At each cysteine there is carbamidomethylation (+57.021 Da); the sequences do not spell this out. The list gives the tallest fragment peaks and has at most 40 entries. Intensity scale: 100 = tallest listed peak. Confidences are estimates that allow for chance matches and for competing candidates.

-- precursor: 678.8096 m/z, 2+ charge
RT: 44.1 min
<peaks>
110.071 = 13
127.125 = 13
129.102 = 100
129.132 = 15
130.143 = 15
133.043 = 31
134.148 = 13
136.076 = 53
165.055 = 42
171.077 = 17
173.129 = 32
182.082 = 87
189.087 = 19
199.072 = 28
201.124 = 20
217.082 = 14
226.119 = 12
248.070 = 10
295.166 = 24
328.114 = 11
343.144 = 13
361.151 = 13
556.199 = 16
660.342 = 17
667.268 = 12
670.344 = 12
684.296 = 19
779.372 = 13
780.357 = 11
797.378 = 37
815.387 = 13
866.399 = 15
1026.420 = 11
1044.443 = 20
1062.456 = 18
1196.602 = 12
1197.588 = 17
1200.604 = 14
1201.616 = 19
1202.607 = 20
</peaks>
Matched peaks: 133.04 is Imm-C(cam); 136.08 is Imm-Y; 173.13 is int(SL-CO); 182.08 is y1; 189.09 is a2; 199.07 is b2-H2O; 201.12 is int(SL); 217.08 is b2; 248.07 is int(CS); 295.17 is y2; 328.11 is b3-H2O; 343.14 is b6-NH3 2+; 556.20 is b5-H2O; 684.30 is b6-H2O; 797.38 is b7-H2O; 815.39 is b7; 1044.44 is b9-H2O; 1062.46 is b9
Peptide candidates:
#1 ESENNKLCSLY (0.90)
Modified residues: only the fixed ones | Elemental formula: C56H89N15O22S | Bond coverage: 4 of 10 | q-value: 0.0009 | Protein match: Transcription factor SOX-6 (SOX6, P35712) | Order not shown by the fragments: E1-S2, E3-L7, C8-S9

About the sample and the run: This one is from Homo sapiens. Sample details: strain: BT245; material: cells; genotype: H3K27M mutant (parental); health: diffuse midline glioma, H3K27-altered; treatment: untreated; medium: tumour stem medium; extract: HLA class I immunoprecipitation (W6/32). No protease step here; the peptides were measured undigested. These are HCD spectra acquired on Orbitrap Exploris 480.